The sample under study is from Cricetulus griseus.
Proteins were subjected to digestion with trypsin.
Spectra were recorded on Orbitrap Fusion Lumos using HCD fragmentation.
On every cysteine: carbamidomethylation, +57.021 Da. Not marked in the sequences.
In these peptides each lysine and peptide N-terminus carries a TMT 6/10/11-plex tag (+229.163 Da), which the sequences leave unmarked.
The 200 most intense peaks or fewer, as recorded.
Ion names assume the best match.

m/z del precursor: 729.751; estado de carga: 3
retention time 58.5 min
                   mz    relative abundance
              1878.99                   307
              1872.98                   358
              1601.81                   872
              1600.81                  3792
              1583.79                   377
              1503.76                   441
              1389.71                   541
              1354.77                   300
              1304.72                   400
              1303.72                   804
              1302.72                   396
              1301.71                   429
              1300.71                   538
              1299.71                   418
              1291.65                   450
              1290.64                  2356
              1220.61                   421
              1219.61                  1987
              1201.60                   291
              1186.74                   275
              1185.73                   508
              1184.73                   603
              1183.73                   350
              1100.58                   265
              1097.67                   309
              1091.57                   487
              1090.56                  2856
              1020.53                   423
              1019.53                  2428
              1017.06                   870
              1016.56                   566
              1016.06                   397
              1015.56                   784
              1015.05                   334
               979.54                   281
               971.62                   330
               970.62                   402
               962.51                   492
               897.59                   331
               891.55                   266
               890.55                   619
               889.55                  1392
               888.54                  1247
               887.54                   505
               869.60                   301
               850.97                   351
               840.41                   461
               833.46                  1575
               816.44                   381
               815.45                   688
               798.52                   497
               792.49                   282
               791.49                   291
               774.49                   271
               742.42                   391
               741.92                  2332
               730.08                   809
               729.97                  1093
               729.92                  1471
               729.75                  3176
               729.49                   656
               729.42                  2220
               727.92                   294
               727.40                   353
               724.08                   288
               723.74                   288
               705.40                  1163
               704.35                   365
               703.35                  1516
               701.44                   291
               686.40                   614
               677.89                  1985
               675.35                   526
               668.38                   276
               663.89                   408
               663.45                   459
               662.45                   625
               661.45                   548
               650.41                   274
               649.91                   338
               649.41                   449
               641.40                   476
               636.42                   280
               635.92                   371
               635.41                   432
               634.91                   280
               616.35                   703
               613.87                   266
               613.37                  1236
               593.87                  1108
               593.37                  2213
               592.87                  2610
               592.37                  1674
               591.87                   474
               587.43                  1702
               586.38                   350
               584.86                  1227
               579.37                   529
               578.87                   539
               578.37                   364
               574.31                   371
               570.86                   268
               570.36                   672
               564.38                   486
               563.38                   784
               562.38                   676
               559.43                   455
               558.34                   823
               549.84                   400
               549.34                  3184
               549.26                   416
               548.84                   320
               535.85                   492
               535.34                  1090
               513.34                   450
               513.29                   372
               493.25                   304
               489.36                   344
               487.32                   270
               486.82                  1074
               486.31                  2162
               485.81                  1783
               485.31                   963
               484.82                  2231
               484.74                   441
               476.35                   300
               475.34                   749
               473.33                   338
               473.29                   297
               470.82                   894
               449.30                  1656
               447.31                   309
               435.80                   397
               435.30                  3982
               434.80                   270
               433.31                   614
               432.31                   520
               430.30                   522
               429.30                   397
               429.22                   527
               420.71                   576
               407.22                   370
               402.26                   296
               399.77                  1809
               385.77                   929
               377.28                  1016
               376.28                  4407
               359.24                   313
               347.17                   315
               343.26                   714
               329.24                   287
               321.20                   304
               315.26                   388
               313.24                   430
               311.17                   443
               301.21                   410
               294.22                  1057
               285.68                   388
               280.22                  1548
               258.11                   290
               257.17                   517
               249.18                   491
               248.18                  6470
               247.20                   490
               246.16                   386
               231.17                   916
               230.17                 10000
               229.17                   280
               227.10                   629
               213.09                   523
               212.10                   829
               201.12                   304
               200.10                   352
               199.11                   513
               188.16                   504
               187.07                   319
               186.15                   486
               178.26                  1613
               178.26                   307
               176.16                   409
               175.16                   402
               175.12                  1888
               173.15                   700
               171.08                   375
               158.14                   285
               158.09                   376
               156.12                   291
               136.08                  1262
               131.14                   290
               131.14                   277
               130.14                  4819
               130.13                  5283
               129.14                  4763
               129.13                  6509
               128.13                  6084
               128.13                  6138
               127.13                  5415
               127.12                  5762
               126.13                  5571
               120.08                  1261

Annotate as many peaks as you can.
* 175.12 = y1 +R
* 246.16 = y2 +A
* 359.24 = y3 +L
* 558.34 = y5 +AQ
* 705.40 = y6 +F
* 833.46 = y7 +Q
* 962.51 = y8 +E
* 1019.53 = y9 +G
* 1090.56 = y10 +A
* 1219.61 = y11 +E
* 1290.64 = y12 +A
* 1389.71 = y13 +V
* 1503.76 = y14 +N
* 1600.81 = y15 +P
* 587.43 = b1 +K
* 294.22 = b1++
* 798.52 = b3 +PN
* 399.77 = b3++
* 897.59 = b4 +V
* 449.30 = b4++
* 484.82 = b5++ +A
* 1097.67 = b6 +E
* 549.34 = b6++
* 584.86 = b7++ +A
* 613.37 = b8++ +G
* 1354.77 = b9 +E
* 677.89 = b9++
* 741.92 = b10++ +Q
* 815.45 = b11++ +F
* 850.97 = b12++ +A
* 158.09 = y1-NH3
* 816.44 = y7-NH3
* 1201.60 = y11-H2O
* 1583.79 = y15-NH3
* 559.43 = a1
* 869.60 = a4
* 723.74 = p-H2O+++
* 729.75 = p+++
* 258.11 = internal-EAG
* 311.17 = internal-PNV
* 347.17 = internal-QFA
* 120.08 = immonium F
* 230.17 = cleaved tag
* 126.13 = tag reporter
* 127.12 = tag reporter
* 127.13 = tag reporter
* 128.13 = tag reporter
* 128.13 = tag reporter
* 129.13 = tag reporter
* 129.14 = tag reporter
* 130.13 = tag reporter
* 130.14 = tag reporter
* 131.14 = tag reporter
* 131.14 = tag reporter
* 231.17 = cleaved tag iso1
* 549.84 = b6++ iso1
* 613.87 = b8++ iso1
* 724.08 = p-H2O+++ iso1
* 730.08 = p+++ iso1
* 742.42 = b10++ iso1
* 1020.53 = y9 iso1
* 1091.57 = y10 iso1
* 1220.61 = y11 iso1
* 1291.65 = y12 iso1
* 1601.81 = y15 iso1

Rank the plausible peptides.
KPNVAEAGEQFAQLAR (very strong, 99%)

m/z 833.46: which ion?
Ion y7 is the peak at m/z 833.46: the last 7 residues (QFAQLAR), charge 1+.